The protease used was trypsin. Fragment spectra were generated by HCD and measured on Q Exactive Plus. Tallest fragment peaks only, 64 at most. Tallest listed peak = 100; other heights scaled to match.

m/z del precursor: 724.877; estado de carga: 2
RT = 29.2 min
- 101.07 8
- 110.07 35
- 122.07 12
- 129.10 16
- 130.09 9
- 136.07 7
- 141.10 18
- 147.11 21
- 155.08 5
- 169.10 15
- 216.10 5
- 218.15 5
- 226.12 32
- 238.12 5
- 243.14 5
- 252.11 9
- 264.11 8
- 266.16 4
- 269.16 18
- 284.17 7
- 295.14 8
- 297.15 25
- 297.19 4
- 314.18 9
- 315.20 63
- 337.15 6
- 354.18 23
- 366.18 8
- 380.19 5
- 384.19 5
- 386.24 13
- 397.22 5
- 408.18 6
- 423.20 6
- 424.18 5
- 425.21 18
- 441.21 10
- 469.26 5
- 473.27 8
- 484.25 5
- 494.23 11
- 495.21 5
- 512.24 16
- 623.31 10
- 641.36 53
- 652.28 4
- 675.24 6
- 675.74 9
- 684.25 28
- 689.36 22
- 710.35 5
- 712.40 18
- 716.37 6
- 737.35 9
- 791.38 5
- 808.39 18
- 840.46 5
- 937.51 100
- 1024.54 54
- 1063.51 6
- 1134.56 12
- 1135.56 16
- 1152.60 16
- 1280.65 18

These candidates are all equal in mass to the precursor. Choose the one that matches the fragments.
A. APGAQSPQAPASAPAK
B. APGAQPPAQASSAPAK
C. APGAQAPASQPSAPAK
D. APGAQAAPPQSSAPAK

A; APGAQSPQAPASAPAK.

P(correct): 99%
Interpreted peaks: 937.51 [y10] | 315.20 [y3] | 1024.54 [y11] | 641.36 [y7] | 226.12 [b3] | 297.15 [b4] | 354.18 [int PGAQ] | 689.36 [y15++] | 147.11 [y1] | 425.21 [b5] | 269.16 [a4] | 1280.65 [y14] | 712.40 [y8] | 141.10 [a2] | 808.39 [b9] | 129.10 [y1-H2O] | 512.24 [b6] | 1135.56 [y12-NH3] | 1152.60 [y12] | 169.10 [b2] | 386.24 [y4] | 1134.56 [b13] | 494.23 [b6-H2O] | 441.21 [int QSPQ] | 130.09 [y1-NH3] | 737.35 [b8] | 473.27 [y5] | 101.07 [immonium Q] | 408.18 [b5-NH3] | 1063.51 [b12] | 216.10 [int QS] | 484.25 [a6] | 469.26 [y10++] | 155.08 [int PG] | 840.46 [y9] | 495.21 [b6-NH3] | 218.15 [y2] | 397.22 [a5] | 384.19 [int AQSP] | 297.19 [y3-H2O]